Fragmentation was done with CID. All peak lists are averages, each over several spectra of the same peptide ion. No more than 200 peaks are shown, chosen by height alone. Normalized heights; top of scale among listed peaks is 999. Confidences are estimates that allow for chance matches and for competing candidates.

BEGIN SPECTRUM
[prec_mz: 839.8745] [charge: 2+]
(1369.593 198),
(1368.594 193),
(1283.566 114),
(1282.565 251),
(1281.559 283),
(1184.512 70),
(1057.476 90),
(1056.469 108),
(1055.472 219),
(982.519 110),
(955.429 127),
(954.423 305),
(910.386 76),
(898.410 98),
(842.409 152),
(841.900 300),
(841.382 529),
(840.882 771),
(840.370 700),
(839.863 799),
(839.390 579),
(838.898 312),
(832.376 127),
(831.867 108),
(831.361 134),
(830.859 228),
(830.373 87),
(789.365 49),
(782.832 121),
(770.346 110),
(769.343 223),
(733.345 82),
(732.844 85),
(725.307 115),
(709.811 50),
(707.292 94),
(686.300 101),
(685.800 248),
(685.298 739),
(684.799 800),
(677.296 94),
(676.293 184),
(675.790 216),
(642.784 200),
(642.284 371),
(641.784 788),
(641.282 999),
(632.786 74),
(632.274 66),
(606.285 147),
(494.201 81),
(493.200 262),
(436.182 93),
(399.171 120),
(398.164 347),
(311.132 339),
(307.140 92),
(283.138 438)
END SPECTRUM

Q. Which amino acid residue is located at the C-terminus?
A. Lysine, i.e. K.

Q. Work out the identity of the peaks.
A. {"283.138": "a(2)", "307.140": "y(2)", "311.132": "b(2)", "398.164": "b(3)", "399.171": "b(3) isotope", "436.182": "y(3)", "493.200": "y(4)", "494.201": "y(4) isotope", "606.285": "y(5)", "632.274": "y(11)-H2O++", "632.786": "y(11)-H2O++ isotope", "641.282": "y(11)++", "641.784": "y(11)++ isotope", "642.284": "y(11)++ 2nd isotope", "642.784": "y(11)++ 3rd isotope", "675.790": "y(12)-H2O++", "676.293": "int PETGQY", "677.296": "int PETGQY isotope", "684.799": "y(12)++", "685.298": "y(12)++ isotope", "685.800": "y(12)++ 2nd isotope", "686.300": "y(12)++ 3rd isotope", "707.292": "b(6)-H2O", "725.307": "b(6)", "769.343": "y(6)", "770.346": "y(6) isotope", "830.859": "precursor-H2O++", "831.361": "precursor-H2O++ isotope", "831.867": "precursor-H2O++ 2nd isotope", "832.376": "precursor-H2O++ 3rd isotope", "839.863": "precursor++", "840.370": "precursor++ isotope", "840.882": "precursor++ 2nd isotope", "841.382": "precursor++ 3rd isotope", "910.386": "b(8)", "954.423": "y(8)", "955.429": "y(8) isotope", "1055.472": "y(9)", "1056.469": "y(9) isotope", "1057.476": "y(9) 2nd isotope", "1184.512": "y(10)", "1281.559": "y(11)", "1282.565": "y(11) isotope", "1283.566": "y(11) 2nd isotope", "1368.594": "y(12)", "1369.593": "y(12) isotope"}

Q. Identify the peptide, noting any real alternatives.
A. {"FYSPETGQYLGEC[Carbamidomethyl]K": "99%"}

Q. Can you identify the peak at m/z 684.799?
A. The signal at m/z 684.799 is annotated y(12)++: the last 12 residues (SPETGQYLGECK), charge 2+.

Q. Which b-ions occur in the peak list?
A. b2, b3, b6 and b8.

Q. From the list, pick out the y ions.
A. y2, y3, y4, y5, y6, y8, y9, y10, y11 and y12.